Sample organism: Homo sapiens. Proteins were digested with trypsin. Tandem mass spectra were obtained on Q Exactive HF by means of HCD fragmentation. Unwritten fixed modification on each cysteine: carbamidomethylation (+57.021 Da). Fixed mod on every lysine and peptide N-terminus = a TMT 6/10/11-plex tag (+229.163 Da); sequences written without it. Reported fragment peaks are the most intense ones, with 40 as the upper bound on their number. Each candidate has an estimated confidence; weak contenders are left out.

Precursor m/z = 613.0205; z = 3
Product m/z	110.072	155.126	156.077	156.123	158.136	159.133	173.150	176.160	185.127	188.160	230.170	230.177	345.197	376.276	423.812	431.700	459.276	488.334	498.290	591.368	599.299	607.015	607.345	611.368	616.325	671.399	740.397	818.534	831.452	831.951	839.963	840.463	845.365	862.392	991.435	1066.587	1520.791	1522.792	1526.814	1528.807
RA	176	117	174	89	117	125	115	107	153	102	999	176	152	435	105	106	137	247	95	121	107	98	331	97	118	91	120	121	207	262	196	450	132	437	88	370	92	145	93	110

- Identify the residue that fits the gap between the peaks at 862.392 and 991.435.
  Gap: 129.043 | Match: glutamate (E) | Residue mass: 129.043

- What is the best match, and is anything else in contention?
  DRDMDELKK
Estimated confidence: 0.99

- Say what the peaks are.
  376.276 (y1), 423.812 (y3^2), 488.334 (y4^2), 611.368 (y6^2), 498.290 (y8^3), 345.197 (b1), 616.325 (b3), 862.392 (b5), 431.700 (b5^2), 991.435 (b6), 599.299 (b3-17), 845.365 (b5-17), 607.015 (p-18^3), 607.345 (p-17^3), 230.170 (cleaved tag)